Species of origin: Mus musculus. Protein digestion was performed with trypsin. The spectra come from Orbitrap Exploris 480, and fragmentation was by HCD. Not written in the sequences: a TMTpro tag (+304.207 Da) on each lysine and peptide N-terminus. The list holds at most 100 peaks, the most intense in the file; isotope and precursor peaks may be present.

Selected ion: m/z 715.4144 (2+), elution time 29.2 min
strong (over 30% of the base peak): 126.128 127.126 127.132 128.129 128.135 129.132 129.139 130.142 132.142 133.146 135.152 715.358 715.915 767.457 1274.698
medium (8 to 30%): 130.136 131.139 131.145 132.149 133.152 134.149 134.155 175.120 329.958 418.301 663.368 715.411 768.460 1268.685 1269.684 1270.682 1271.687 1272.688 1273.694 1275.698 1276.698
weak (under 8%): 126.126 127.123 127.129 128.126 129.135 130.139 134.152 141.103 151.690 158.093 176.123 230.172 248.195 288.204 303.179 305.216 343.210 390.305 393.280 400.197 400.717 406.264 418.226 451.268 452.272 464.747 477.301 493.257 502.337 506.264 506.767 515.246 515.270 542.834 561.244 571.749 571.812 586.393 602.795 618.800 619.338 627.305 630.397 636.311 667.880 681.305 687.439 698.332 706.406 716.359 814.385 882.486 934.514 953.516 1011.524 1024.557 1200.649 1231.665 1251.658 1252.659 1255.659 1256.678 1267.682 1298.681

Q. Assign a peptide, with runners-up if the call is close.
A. TAADHQTILR (prob. 99%)

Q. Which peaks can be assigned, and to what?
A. 126.126 = reporter ion; 126.128 = reporter ion; 127.123 = reporter ion; 127.126 = reporter ion; 127.129 = reporter ion; 127.132 = reporter ion; 128.126 = reporter ion; 128.129 = reporter ion; 128.135 = reporter ion; 129.132 = reporter ion; 129.135 = reporter ion; 129.139 = reporter ion; 130.136 = reporter ion; 130.139 = reporter ion; 130.142 = reporter ion; 131.139 = reporter ion; 131.145 = reporter ion; 132.142 = reporter ion; 132.149 = reporter ion; 133.146 = reporter ion; 133.152 = reporter ion; 134.149 = reporter ion; 134.152 = reporter ion; 134.155 = reporter ion; 135.152 = reporter ion; 158.093 = y1-NH3; 175.120 = y1; 176.123 = y1 13C; 288.204 = y2; 305.216 = cleaved tag; 400.717 = b5 2+; 406.264 = b1; 464.747 = b6 2+; 477.301 = b2; 502.337 = y4; 506.264 = b7-H2O 2+; 506.767 = b7-H2O 2+ 13C; 515.270 = b7 2+; 571.812 = b8 2+; 630.397 = y5; 663.368 = b4; 706.406 = prec-H2O 2+; 715.411 = prec 2+; 767.457 = y6; 768.460 = y6 13C; 882.486 = y7; 953.516 = y8; 1011.524 = b7-H2O; 1024.557 = y9

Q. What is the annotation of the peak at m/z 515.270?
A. At m/z 515.270: b7 2+, corresponding to the first 7 residues (TAADHQT), charge 2+.

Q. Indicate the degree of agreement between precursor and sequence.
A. theoretical_mz=715.4078; error=+9.3 ppm.